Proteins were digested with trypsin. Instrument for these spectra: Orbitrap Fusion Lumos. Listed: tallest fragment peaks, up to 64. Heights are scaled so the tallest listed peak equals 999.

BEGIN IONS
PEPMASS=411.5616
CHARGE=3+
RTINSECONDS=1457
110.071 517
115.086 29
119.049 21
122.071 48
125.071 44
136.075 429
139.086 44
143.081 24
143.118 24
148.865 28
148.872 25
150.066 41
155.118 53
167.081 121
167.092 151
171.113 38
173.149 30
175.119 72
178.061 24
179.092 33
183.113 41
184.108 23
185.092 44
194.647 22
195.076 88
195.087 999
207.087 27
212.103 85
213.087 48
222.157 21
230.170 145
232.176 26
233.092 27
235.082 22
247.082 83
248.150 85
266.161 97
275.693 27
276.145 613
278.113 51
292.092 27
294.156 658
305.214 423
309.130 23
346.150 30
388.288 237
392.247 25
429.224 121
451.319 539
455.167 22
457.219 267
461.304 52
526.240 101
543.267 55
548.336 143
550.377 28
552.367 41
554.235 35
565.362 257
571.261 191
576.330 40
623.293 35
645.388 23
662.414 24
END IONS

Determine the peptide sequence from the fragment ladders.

Charge 3+ and m/z 411.5616 put the neutral mass of the precursor at 1231.663 Da.

From the C-terminus, the y series, with water plus one proton (19.018) as its origin:
y1 451.319: +432.301 = K(+304.21)
y2 565.362: +114.043 = N
y3 662.414: +97.052 = P
Last y -> MH+ (whole peptide): 570.26 = residues not identified by this step

b series | from N-terminus | start H+ (1.007):
b2 195.087: +194.080 = possibly G + H
b3 294.156: +99.069 = V
b4 457.219: +163.063 = Y
b5 571.261: +114.042 = N
Remainder from the last b ion to MH+ minus water: 643.40 = residues not identified by this step

These singly charged ions give only part of the sequence: [194.080]VYNPNK(+304.21).

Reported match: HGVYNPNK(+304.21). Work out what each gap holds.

HG accounts for the 194.080 gap (calc. 194.080).
Peptide mass: 1231.663 Da (calculated).

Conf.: 0.99
Interpreted peaks:
451.319 → y1
565.362 → y2
662.414 → y3
195.087 → b2
294.156 → b3
457.219 → b4
571.261 → b5
548.336 → y2-NH3
645.388 → y3-NH3
276.145 → b3-H2O
554.235 → b5-NH3
167.092 → a2
266.161 → a3
429.224 → a4
543.267 → a5
184.108 → internal NP-CO
212.103 → internal NP
278.113 → internal YN
110.071 → imm(H)
136.075 → imm(Y)
305.214 → intact tag